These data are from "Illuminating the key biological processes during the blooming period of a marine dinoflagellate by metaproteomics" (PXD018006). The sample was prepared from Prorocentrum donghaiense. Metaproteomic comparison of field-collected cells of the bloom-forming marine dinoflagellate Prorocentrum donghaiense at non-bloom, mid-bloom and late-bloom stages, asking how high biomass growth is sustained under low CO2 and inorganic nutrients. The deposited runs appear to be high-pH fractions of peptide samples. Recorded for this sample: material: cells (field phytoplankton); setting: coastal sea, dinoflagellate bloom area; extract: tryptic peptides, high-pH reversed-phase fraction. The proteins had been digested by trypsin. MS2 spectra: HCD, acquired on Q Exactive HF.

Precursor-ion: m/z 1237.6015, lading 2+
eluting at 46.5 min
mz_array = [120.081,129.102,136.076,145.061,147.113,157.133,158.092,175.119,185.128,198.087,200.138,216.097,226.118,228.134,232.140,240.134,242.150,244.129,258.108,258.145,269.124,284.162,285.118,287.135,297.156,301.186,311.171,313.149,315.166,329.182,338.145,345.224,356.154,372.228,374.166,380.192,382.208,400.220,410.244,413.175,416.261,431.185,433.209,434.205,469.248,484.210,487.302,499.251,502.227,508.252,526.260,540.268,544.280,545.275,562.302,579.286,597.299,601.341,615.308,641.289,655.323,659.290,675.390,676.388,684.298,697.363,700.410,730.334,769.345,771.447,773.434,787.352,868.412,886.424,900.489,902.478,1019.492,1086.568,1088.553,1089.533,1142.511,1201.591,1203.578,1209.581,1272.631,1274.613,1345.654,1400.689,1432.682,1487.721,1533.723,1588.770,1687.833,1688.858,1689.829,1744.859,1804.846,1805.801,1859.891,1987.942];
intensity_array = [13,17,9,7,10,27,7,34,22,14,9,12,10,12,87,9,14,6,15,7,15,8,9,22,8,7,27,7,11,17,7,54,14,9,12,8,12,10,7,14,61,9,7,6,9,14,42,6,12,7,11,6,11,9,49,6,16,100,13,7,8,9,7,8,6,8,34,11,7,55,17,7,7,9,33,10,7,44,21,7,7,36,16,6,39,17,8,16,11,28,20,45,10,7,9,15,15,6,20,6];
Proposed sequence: AIGSASGAN(+0.98)GVTSQADWEAVNAALGR
Assignment confidence: 99%
Competing matches: none in contention
Modifications: deamidation on N9 | Precursor mass error: +2.1 ppm | Matched intensity: 64% | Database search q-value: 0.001
Ion assignments: int(GS) 145.061; a2 157.133; y1-NH3 158.092; y1 175.119; b2 185.128; int(SQ-H2O) 198.087; int(SQ) 216.097; y2 232.140; int(IGS-H2O) 240.134; b3 242.150; int(IGS) 258.145; int(SQA-H2O) 269.124; int(SQA) 287.135; a4 301.186; b4-H2O 311.171; b4 329.182; y3 345.224; b5-H2O 382.208; b5 400.220; y4 416.261; y5 487.302; b7-H2O 526.260; b8-H2O 597.299; y6 601.341; b8 615.308; y7 700.410; b9 730.334; b10-H2O 769.345; y8 771.447; b10 787.352; b11-H2O 868.412; b11 886.424; y9 900.489; y10 1086.568; y11 1201.591; y12 1272.631; y13 1400.689; y14 1487.721; y15 1588.770; y16 1687.833; y17 1744.859; y18 1859.891; y20 1987.942